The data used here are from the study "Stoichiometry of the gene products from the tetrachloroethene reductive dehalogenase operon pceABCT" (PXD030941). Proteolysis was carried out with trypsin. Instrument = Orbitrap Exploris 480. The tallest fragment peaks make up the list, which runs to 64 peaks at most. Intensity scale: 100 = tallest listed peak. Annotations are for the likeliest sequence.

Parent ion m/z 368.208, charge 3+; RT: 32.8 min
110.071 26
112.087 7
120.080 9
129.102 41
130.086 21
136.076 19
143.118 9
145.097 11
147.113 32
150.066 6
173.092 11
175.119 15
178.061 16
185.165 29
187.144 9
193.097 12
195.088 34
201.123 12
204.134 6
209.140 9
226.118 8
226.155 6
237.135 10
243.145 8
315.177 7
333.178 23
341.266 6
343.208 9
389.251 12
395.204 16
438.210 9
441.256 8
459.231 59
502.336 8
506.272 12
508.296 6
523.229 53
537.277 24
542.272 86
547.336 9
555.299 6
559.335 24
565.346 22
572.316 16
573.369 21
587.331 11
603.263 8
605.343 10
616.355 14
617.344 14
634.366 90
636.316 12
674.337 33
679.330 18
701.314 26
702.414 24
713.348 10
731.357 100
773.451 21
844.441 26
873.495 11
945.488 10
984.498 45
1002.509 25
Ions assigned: y1 +K at 147.113, y3 +NK at 389.251, y4 +I at 502.336, y5 +A at 573.369, y6 +E at 702.414, y7 +A at 773.451, y1-H2O at 129.102, y1-NH3 at 130.086, a2 at 201.123
Peptide call: VETAEAINKK (90%)
Elemental formula: C47H83N13O17; Calculated mass: 1101.6030 Da; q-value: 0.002; Precursor neutral mass: 1101.602 Da